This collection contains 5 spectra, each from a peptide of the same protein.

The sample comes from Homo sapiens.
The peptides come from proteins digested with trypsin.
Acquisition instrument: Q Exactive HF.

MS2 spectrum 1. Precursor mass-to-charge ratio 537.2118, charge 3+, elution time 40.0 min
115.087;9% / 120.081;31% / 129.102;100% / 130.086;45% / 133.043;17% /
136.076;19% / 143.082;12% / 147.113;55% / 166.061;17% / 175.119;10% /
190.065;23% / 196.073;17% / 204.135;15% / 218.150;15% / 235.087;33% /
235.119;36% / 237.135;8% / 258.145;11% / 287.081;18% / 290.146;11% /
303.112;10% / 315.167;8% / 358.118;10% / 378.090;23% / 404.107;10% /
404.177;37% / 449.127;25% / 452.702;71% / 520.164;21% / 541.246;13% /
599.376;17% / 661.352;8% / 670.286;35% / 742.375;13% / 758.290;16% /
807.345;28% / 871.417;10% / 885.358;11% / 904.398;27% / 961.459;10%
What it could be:
- [Carbamidomethyl]-C[Carbamidomethyl]C[Carbamidomethyl]AAADPHEC[Carbamidomethyl]YAK (good)
Fragment ions:
115.087 → internal-AA-CO
129.102 → y1-H2O
130.086 → y1-NH3
133.043 → imm C(cam)
136.076 → imm Y
143.082 → internal-AA
147.113 → y1
190.065 → a1
218.150 → y2
235.119 → internal-PH
303.112 → internal-C[Carbamidomethyl]AA
378.090 → b2
404.177 → y6²⁺
449.127 → b3
452.702 → y7²⁺
520.164 → b4
541.246 → y4
670.286 → y5
758.290 → internal-PHEC[Carbamidomethyl]YA
807.345 → y6
904.398 → y7

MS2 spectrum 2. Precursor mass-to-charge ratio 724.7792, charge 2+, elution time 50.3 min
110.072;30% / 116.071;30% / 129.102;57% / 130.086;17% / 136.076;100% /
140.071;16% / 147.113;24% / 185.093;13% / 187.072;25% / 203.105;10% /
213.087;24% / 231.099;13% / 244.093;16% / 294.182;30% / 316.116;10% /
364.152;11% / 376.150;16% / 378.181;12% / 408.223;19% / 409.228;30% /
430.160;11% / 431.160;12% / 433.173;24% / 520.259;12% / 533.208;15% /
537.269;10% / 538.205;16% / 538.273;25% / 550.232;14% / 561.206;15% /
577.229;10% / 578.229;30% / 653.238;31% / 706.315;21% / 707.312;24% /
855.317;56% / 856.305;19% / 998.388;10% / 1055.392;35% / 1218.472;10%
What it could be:
- ETYGE[Methyl]MADC[Carbamidomethyl]C[Carbamidomethyl]AK (good)
Fragment ions:
129.102 → y1-H2O
130.086 → y1-NH3
136.076 → imm Y
147.113 → y1
187.072 → internal-AD
203.105 → a2
213.087 → b2-H2O
231.099 → b2
364.152 → internal-YGE[Methyl]
376.150 → b3-H2O
378.181 → y3
433.173 → b4-H2O
538.205 → y4
653.238 → y5
855.317 → y7
998.388 → y8
1055.392 → y9
1218.472 → y10

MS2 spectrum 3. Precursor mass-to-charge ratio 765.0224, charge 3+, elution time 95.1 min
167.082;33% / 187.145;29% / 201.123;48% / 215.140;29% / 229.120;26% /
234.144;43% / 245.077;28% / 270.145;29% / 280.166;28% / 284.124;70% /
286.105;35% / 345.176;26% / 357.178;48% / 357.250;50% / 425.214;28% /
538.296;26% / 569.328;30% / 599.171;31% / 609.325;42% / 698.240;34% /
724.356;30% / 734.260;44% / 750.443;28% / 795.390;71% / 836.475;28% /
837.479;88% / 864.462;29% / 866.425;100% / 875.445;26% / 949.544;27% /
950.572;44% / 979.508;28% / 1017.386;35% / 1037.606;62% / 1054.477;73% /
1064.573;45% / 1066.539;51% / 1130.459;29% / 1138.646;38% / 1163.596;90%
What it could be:
- VENDEM[Oxidation]PADLPSLAADFVESK (firm)
Fragment ions:
201.123 → a2
229.120 → b2
234.144 → y2
284.124 → internal-PAD
345.176 → y3-H2O
609.325 → y5
724.356 → y6
734.260 → b6
795.390 → y7
866.425 → y8
979.508 → y9
1017.386 → b9
1066.539 → y10
1130.459 → b10
1163.596 → y11

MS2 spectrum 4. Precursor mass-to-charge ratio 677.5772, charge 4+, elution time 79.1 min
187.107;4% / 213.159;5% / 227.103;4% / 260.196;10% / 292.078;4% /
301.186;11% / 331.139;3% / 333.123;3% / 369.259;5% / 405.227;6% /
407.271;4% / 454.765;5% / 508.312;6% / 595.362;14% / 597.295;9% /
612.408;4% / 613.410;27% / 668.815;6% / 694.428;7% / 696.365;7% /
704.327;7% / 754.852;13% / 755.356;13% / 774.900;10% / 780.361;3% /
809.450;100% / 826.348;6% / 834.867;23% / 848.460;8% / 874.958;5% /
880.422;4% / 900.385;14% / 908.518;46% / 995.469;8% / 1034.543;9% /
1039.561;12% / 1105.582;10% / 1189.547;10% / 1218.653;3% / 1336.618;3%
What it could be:
- LVRPEVDVMC[Carbamidomethyl]TAFH[Carbamidomethyl]DNEETFLK (good)
Fragment ions:
213.159 → b2
227.103 → internal-PE
260.196 → y2
292.078 → internal-MC[Carbamidomethyl]
333.123 → internal-C[Carbamidomethyl]TA
369.259 → b3
405.227 → b7²⁺
407.271 → y3
454.765 → b8²⁺
508.312 → y4
595.362 → b5
668.815 → y10²⁺
694.428 → b6
704.327 → y11²⁺
754.852 → y12²⁺
755.356 → y12²⁺+i
780.361 → y19³⁺
809.450 → b7
826.348 → y13-NH3²⁺
834.867 → y13²⁺
900.385 → y14²⁺
908.518 → b8
995.469 → y8
1039.561 → b9
1189.547 → y9
1336.618 → y10

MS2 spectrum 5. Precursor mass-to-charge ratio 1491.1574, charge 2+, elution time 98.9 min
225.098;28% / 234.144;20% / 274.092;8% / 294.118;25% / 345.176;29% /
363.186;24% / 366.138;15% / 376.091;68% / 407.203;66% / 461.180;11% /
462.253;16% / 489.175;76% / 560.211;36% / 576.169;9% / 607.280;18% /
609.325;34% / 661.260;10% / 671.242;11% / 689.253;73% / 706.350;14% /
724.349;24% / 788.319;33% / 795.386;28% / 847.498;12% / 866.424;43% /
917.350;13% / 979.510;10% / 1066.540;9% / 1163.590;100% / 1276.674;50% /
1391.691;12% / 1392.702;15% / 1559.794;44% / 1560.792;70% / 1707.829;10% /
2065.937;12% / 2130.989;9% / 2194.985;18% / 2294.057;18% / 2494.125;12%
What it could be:
- SHC[Trioxidation]IAEVENDEM[Oxidation]PADLPSLAADFVESK (good)
Fragment ions:
225.098 → b2
234.144 → y2
345.176 → y3-H2O
363.186 → y3
376.091 → b3
461.180 → a4
462.253 → y4
489.175 → b4
560.211 → b5
609.325 → y5
661.260 → a6
671.242 → b6-H2O
689.253 → b6
724.349 → y6
788.319 → b7
795.386 → y7
866.424 → y8
979.510 → y9
1066.540 → y10
1163.590 → y11
1276.674 → y12
1391.691 → y13
1392.702 → y13+i
1559.794 → y15
1560.792 → y15+i

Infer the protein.
Albumin (ALB, P02768).

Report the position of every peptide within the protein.
ETYGEMADCCAK (106-117), LVRPEVDVMCTAFHDNEETFLK (139-160), SHCIAEVENDEMPADLPSLAADFVESK (311-337), VENDEMPADLPSLAADFVESK (317-337), CCAAADPHECYAK (384-396).

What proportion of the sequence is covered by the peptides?
A total of 74 of 609 residues (12%).